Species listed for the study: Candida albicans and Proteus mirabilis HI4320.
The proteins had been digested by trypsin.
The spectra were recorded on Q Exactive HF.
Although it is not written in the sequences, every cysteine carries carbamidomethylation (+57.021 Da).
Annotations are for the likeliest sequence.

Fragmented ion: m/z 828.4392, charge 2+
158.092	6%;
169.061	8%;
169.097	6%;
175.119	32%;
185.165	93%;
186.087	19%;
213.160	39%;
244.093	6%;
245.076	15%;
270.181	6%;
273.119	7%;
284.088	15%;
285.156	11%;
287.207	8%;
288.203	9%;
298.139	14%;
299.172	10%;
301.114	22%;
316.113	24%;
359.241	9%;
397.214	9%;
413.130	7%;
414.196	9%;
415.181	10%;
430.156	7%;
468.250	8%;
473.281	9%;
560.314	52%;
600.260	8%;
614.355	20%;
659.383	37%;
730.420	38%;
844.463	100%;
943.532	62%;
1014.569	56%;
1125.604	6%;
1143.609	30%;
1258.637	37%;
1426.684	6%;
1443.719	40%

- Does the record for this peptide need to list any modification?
  The answer is no.

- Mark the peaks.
  175.119 (y1 +R), 288.203 (y2 +I), 359.241 (y3 +A), 473.281 (y4 +N), 560.314 (y5 +S), 659.383 (y6 +V), 730.420 (y7 +A), 844.463 (y8 +N), 943.532 (y9 +V), 1014.569 (y10 +A), 1143.609 (y11 +E), 1258.637 (y12 +D), 1443.719 (y14 +GQ), 213.160 (b2 +VI), 270.181 (b3 +G), 158.092 (y1-17), 1125.604 (y11-18), 1426.684 (y14-17), 185.165 (a2), 186.087 (int. GQ), 244.093 (int. QD), 245.076 (int. DE), 273.119 (int. SNA), 285.156 (int. AVN), 299.172 (int. IGQ), 301.114 (int. GQD), 316.113 (int. DEA), 414.196 (int. IGQD), 415.181 (int. DEAV), 430.156 (int. GQDE)

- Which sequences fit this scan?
  * VIGQDEAVNAVSNAIR [0.99]

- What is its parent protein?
  Chaperone protein ClpB (clpB, B4EUX6, Proteus mirabilis), residues 570 to 585.

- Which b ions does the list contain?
  b2 and b3.